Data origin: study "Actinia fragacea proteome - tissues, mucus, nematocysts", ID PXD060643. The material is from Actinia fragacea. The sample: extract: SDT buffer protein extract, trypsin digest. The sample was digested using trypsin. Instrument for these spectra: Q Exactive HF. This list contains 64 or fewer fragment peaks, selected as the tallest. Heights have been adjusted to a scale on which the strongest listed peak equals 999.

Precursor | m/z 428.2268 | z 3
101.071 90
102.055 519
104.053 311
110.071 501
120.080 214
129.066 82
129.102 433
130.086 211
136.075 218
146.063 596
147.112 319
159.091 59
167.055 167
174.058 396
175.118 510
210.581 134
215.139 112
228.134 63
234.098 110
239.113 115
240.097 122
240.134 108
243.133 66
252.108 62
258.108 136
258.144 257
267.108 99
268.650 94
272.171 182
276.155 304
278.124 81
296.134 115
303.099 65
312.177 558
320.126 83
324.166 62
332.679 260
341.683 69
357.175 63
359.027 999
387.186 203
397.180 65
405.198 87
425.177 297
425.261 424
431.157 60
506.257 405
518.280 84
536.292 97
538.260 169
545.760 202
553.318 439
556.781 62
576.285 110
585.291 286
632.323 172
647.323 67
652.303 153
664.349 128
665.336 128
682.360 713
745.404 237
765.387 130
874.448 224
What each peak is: E immonium 102.055, H immonium 110.071, y1-H2O 129.102, y8 2+ 506.257, y1 147.112, y2 276.155, GTHE internal 425.177, y10 2+ 585.291, y2-H2O 258.144, y6 745.404, y7 874.448, y1-NH3 130.086, y3-H2O 387.186, y5 632.323, b5 538.260, b7 765.387, GTH internal 296.134, y10-H2O 2+ 576.285, y3 405.198, y4 518.280, GTH-H2O internal 278.124, EIN internal 357.175, y9 2+ 556.781
Suggested sequence: IGTHEINIEEK
ID confidence: 99%
Alternative assignments: none close
Chemical formula: C55H91N15O20; Calculated mass: 1281.6565 Da; Error: +1.6 ppm; Backbone bonds with an ion: 10 of 10; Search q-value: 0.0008; From protein: Ras GTPase-activating protein-binding protein 1-like (LOC116297612, A0A6P8I1S4); Protein positions: 419-429; Neutral mass: 1281.659 Da; Order not shown by the fragments: none